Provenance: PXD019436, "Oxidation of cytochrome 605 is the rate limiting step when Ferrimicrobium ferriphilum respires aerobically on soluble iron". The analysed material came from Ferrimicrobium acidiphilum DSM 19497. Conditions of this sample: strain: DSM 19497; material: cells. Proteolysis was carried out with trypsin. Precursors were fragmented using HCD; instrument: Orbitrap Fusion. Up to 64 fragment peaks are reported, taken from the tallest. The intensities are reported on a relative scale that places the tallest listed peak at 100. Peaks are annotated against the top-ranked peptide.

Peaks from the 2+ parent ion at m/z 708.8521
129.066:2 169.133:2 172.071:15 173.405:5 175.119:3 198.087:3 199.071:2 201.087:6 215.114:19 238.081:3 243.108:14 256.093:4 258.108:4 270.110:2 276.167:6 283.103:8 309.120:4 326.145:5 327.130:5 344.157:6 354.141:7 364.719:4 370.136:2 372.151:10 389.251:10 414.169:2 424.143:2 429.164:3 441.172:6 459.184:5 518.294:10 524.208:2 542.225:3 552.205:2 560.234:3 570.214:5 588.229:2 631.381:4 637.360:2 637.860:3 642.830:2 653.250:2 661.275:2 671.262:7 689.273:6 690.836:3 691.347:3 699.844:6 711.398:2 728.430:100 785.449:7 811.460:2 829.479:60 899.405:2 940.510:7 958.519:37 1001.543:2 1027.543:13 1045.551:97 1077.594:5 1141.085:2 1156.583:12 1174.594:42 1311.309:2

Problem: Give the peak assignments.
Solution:
175.119 → y1+ +R
276.167 → y2+ +T
389.251 → y3+ +L
518.294 → y4+ +E
631.381 → y5+ +I
728.430 → y6+ +P
829.479 → y7+ +T
958.519 → y8+ +E
1045.551 → y9+ +S
1174.594 → y10+ +E
172.071 → b3+ +GGG
243.108 → b4+ +A
372.151 → b5+ +E
459.184 → b6+ +S
588.229 → b7+ +E
689.273 → b8+ +T
899.405 → b10+ +PI
711.398 → y6-NH3+
811.460 → y7-H2O+
940.510 → y8-H2O+
1027.543 → y9-H2O+
1156.583 → y10-H2O+
642.830 → y12-H2O++
354.141 → b5-H2O+
441.172 → b6-H2O+
570.214 → b7-H2O+
671.262 → b8-H2O+
215.114 → a4+
344.157 → a5+
560.234 → a7+
661.275 → a8+
699.844 → prec-H2O++
129.066 → int. GA
201.087 → int. AE
258.108 → int. GAE

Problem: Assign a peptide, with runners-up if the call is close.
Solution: {"GGGAESETPIELTR": "99%"}

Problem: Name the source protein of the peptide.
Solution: Shikimate dehydrogenase (NADP(+)) (aroE, A0A0D8FXQ3), residues 200 to 213.

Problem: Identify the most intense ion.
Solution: m/z: 728.430 | Ion: y6+ | Description: the last 6 residues (PIELTR), charge 1+

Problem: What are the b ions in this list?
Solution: b3, b4, b5, b6, b7, b8 and b10.

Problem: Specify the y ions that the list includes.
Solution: y1, y2, y3, y4, y5, y6, y7, y8, y9 and y10.